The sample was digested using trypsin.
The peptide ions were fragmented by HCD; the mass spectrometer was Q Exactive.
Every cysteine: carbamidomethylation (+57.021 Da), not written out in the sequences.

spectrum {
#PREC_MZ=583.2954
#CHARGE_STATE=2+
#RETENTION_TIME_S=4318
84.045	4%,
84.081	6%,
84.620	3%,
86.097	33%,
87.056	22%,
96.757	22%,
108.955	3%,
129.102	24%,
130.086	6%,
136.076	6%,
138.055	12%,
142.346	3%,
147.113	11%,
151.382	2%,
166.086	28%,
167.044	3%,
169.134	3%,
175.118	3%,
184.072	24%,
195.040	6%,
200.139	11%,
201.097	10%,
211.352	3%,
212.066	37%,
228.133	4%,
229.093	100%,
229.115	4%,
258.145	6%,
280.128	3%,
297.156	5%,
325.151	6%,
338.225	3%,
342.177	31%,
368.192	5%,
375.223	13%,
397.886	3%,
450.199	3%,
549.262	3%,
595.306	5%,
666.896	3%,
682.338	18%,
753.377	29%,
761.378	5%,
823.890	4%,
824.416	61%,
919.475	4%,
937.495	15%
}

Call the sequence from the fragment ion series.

From precursor m/z 583.2954 and charge 2+, the neutral mass comes to 1164.576 Da.

Take water plus a proton (19.018) as the start and read the y series from the C-terminus:
y1 147.113: +128.095 = K
y3 375.223: +228.110 = tentatively D + L/I, or E + V, or M + P, order unknown
y5 595.306: +220.083 = tentatively G + Y, order unknown
y6 682.338: +87.032 = S
y7 753.377: +71.039 = A
y8 824.416: +71.039 = A
y9 937.495: +113.079 = L/I
Remainder from the last y ion to MH+: 228.09 = tentatively M + P, or N + N, order unknown

Start at 1.007 (a proton) and follow the b series from the N-terminus:
b2 229.093: +228.086 = tentatively M + P, or N + N, order unknown
b3 342.177: +113.084 = L/I

Sequence with mass gaps: (228.086 Da)LAAS(220.083 Da)(228.110 Da)K. I and L are not distinguished.

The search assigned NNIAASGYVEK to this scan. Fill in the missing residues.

- NN: calculated 228.086, observed 228.086
- GY: calculated 220.085, observed 220.083
- VE: calculated 228.111, observed 228.110
Its calculated mass is 1164.578 Da, and the precursor gives 1164.576.

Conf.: 99%
Identified fragments: 84.05 Imm-E-H2O, 84.08 Imm-K-NH3, 86.10 Imm-L/I, 87.06 a1+, 129.10 y1-H2O+, 130.09 y1-NH3+, 136.08 Imm-Y, 147.11 y1+, 200.14 int NI-CO, 201.10 a2+, 212.07 b2-NH3+, 228.13 int NI, 229.09 b2+, 258.15 y2-H2O+, 325.15 b3-NH3+, 342.18 b3+, 375.22 y3+, 595.31 y5+, 682.34 y6+, 753.38 y7+, 824.42 y8+, 937.50 y9+